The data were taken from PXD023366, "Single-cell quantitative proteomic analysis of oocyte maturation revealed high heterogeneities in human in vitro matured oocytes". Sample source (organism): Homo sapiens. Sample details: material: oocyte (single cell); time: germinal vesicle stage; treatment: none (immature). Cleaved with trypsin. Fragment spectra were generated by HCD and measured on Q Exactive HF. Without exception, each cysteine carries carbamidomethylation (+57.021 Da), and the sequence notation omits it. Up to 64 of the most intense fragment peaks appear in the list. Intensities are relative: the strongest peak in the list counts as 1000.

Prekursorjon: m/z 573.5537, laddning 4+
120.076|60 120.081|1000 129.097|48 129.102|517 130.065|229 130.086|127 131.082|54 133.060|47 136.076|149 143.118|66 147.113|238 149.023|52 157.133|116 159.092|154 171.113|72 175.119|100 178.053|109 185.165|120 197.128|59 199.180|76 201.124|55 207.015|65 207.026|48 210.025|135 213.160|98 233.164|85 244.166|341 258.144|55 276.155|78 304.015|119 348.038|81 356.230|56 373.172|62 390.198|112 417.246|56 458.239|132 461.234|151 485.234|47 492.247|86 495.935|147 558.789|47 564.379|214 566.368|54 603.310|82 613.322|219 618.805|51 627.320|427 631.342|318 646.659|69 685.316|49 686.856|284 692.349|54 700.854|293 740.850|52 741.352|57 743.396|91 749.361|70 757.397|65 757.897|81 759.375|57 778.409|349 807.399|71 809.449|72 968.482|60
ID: LKNPDLIQVGHFLFGLANEK and a calcium ion in place of two protons (+37.947 Da), position not fixed by the fragments (probable)
Source protein: NACHT, LRR and PYD domains-containing protein 7 (NLRP7, Q8WX94)
Taxon: Homo sapiens
Measured neutral mass: 2290.186 Da
Ion assignments: 120.081 [Imm-F], 129.102 [y1-18], 130.086 [y1-17], 143.118 [int. GL-28], 147.113 [y1], 171.113 [int. GL], 258.144 [y2-18], 276.155 [y2], 356.230 [b3], 373.172 [y3-17], 390.198 [y3], 461.234 [y4], 558.789 [b10^2], 618.805 [b11-17^2], 627.320 [b11^2], 631.342 [y6], 700.854 [b12^2], 757.397 [b13^2], 757.897 [b13^2 M+1], 778.409 [y7], 968.482 [y17^2]